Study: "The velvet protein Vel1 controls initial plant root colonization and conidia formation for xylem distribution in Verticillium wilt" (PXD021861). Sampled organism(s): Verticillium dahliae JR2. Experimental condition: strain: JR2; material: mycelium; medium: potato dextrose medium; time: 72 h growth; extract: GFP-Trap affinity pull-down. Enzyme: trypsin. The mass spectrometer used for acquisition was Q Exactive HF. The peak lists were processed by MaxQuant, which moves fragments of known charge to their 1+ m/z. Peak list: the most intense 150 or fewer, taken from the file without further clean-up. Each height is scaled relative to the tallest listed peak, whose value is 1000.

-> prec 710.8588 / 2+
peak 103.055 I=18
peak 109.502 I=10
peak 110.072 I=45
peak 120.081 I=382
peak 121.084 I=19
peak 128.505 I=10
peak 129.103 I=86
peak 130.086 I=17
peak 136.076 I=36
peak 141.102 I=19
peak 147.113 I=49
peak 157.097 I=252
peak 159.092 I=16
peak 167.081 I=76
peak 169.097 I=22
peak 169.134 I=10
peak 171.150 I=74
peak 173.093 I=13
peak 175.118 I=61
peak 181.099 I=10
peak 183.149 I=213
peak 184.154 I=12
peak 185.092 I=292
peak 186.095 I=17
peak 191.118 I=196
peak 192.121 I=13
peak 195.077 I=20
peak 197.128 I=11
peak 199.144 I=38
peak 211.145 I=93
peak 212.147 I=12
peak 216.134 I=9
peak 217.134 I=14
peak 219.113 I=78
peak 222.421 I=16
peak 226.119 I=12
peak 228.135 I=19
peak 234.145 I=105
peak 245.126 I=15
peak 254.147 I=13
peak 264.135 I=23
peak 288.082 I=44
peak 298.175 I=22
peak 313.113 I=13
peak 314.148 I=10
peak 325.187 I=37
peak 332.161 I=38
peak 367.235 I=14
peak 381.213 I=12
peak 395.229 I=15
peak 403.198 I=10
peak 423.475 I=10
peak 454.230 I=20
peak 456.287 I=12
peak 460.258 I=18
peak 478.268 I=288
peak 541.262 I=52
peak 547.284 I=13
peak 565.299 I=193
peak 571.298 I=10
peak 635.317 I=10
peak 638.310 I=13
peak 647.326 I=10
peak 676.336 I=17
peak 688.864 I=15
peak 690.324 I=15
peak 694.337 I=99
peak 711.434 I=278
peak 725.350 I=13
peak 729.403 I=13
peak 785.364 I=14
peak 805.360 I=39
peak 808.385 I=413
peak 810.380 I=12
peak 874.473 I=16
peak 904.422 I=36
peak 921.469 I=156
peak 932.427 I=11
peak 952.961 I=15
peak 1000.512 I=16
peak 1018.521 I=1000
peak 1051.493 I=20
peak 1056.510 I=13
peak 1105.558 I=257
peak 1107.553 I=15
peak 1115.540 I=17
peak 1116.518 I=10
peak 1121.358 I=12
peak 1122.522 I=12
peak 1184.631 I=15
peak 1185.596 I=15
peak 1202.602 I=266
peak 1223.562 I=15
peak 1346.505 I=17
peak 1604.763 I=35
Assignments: 120.081 [imm F], 121.084 [imm F+i], 129.103 [y1-H2O], 130.086 [y1-NH3], 141.102 [AP-CO internal], 147.113 [y1], 157.097 [PS-CO internal], 167.081 [PS-H2O internal], 169.097 [AP internal], 183.149 [PI-CO internal], 184.154 [PI-CO internal+i], 185.092 [PS internal], 186.095 [PS internal+i], 191.118 [a2], 192.121 [a2+i], 211.145 [PI internal], 212.147 [PI internal+i], 216.134 [y2-H2O], 219.113 [b2], 228.135 [IN internal], 234.145 [y2], 298.175 [SPI internal], 314.148 [SPF-H2O internal], 325.187 [PIN internal], 332.161 [SPF internal], 381.213 [y3], 395.229 [PSPI internal], 403.198 [b4], 454.230 [PINE internal], 460.258 [y4-H2O], 478.268 [y4], 541.262 [PINES internal], 547.284 [y5-H2O], 565.299 [y5], 676.336 [y6-H2O], 694.337 [y6], 808.385 [y7], 921.469 [y8], 1000.512 [y9-H2O], 1018.521 [y9], 1105.558 [y10], 1202.602 [y11]
Peptide call: FAPSPINESPFSK [very strong, 99%]
Chemical formula: C66H97N15O20; Theoretical neutral mass: 1419.7034 Da; Precursor mass error: -0.3 ppm; Intensity explained: 79%; Backbone bonds with an ion: 11 of 12; Residues the ladder does not order: F1-A2